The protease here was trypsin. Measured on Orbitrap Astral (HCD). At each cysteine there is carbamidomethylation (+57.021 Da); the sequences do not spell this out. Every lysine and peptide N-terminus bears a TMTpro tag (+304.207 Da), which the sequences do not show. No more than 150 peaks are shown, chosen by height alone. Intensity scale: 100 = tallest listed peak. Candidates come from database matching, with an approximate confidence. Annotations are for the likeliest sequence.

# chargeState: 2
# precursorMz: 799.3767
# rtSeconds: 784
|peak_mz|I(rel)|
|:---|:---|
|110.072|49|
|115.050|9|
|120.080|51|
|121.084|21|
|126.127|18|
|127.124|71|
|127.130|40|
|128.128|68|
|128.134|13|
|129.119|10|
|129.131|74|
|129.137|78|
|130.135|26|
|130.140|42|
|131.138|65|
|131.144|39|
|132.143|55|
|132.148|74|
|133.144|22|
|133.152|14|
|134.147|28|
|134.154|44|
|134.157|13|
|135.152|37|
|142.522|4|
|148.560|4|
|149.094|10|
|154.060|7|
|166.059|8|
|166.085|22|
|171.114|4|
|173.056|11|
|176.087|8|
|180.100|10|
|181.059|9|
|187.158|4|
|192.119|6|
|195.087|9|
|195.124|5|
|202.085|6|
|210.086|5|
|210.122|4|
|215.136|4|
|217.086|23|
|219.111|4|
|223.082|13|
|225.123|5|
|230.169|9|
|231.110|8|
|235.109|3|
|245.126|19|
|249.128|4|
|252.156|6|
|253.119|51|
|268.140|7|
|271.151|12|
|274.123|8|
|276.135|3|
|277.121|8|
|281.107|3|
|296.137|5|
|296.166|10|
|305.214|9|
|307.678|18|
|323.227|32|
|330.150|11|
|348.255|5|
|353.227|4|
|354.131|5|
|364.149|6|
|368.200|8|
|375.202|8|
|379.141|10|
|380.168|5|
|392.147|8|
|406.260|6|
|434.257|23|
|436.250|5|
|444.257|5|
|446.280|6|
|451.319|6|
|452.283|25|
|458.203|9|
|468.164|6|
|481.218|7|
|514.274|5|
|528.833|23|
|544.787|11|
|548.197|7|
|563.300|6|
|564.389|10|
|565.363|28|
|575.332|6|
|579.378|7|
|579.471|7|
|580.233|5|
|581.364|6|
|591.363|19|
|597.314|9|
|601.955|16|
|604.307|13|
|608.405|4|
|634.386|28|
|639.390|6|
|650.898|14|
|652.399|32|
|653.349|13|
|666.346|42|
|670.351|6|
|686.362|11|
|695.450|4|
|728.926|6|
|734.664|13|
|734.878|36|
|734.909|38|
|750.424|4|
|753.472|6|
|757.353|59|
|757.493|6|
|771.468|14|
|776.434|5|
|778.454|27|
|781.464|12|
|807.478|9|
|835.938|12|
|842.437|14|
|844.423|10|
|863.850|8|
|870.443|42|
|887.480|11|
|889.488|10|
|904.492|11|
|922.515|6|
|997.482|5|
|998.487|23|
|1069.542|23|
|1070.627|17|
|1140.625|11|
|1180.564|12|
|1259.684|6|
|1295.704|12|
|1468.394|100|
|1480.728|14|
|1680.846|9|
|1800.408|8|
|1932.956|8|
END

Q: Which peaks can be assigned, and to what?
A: y1 166.085, y2 253.119, b1 434.257, b2 597.314, b3 757.353, b4 870.443, b5 998.487, b6 1069.542, y2-H2O 235.109, y3-H2O 364.149, a1 406.260, a4 842.437, immonium F 120.080, cleaved tag 305.214, tag reporter 126.127, tag reporter 127.124, tag reporter 127.130, tag reporter 128.128, tag reporter 128.134, tag reporter 129.131, tag reporter 129.137, tag reporter 130.135, tag reporter 130.140, tag reporter 131.138, tag reporter 131.144, tag reporter 132.143, tag reporter 132.148, tag reporter 133.144, tag reporter 133.152, tag reporter 134.147, tag reporter 134.154, tag reporter 134.157, tag reporter 135.152

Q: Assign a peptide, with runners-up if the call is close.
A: EYCIQAFESF
Estimated confidence: secure
Other possibilities: none found

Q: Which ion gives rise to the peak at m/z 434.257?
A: The signal at m/z 434.257 corresponds to b1, namely the first residue (E), charge 1+.